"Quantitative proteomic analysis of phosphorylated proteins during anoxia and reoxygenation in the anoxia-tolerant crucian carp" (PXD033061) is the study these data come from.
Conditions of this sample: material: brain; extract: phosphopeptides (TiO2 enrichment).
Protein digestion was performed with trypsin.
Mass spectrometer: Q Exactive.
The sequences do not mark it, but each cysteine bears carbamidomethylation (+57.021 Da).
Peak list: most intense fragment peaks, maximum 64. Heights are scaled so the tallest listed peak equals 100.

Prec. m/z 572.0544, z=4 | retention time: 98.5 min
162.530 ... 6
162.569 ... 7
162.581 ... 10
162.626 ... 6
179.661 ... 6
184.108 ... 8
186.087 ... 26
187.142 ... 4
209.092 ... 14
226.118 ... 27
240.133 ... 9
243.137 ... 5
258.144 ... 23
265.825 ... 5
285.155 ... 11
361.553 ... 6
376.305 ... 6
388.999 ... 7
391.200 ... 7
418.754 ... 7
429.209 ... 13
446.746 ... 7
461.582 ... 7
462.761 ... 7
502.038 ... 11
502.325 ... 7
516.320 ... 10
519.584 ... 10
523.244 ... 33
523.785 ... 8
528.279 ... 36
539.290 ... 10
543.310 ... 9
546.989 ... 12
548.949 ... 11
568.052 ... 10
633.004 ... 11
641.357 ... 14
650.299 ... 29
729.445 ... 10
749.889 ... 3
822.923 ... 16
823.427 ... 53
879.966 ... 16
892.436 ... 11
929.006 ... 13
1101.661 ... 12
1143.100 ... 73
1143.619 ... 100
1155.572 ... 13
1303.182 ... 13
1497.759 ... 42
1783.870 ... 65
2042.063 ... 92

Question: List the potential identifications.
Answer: DKGQVLFDKVCEHLNLLEK 0.99

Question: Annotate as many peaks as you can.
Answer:
2042.06,y17
1143.10,prec^2
1783.87,b15
1497.76,y12
528.28,b5
226.12,b2-H2O
186.09,internal GQ
258.14,y2-H2O
822.92,y13^2
641.36,b6
1155.57,y9
429.21,b4
929.01,y15^2
285.16,internal GQV
548.95,y13^3
892.44,b15^2
729.45,y6
519.58,b13^3
461.58,y11^3
502.33,y4

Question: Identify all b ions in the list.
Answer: b4, b5, b6, b13 and b15.